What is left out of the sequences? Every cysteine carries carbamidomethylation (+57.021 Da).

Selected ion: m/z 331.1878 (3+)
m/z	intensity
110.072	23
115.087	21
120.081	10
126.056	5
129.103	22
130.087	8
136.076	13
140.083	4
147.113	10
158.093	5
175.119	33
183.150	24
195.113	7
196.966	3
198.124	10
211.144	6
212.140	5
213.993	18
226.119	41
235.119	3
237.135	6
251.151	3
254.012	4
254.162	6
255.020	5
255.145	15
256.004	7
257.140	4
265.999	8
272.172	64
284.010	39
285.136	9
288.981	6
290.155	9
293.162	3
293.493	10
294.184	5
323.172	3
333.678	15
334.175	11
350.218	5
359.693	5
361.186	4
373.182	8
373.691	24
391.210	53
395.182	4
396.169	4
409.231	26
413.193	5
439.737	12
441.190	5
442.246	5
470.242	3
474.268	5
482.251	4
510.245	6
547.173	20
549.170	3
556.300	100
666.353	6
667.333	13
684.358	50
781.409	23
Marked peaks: 175.119 (y(1) +R), 272.172 (y(2) +P), 409.231 (y(3) +H), 556.300 (y(4) +F), 684.358 (y(5) +Q), 781.409 (y(6) +P), 391.210 (y(6)^2+), 439.737 (y(7)^2+ +P), 293.493 (y(7)^3+), 211.144 (b(2) +LP), 158.093 (y(1)-NH3), 254.162 (y(2)-H2O), 255.145 (y(2)-NH3), 667.333 (y(5)-NH3), 183.150 (a(2)), 195.113 (internal PP), 198.124 (internal PQ-CO), 226.119 (internal PQ), 235.119 (internal HP), 257.140 (internal FH-CO), 285.136 (internal FH), 323.172 (internal PPQ), 413.193 (internal QFH), 470.242 (internal PPQF), 510.245 (internal PQFH), 110.072 (Imm-H), 120.081 (Imm-F)
Best hit: LPPQFHPR - confident
PTMs: none; Chemical formula: C47H70N14O10; Precursor mass error: +1.6 ppm; Matched intensity: 63%; Source protein: Pleckstrin homology domain-containing family O member 2 (PLEKHO2, Q8TD55); Taxon: Homo sapiens; Precursor neutral mass: 990.542 Da

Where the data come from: The sample was taken from Homo sapiens. Fragmentation by HCD.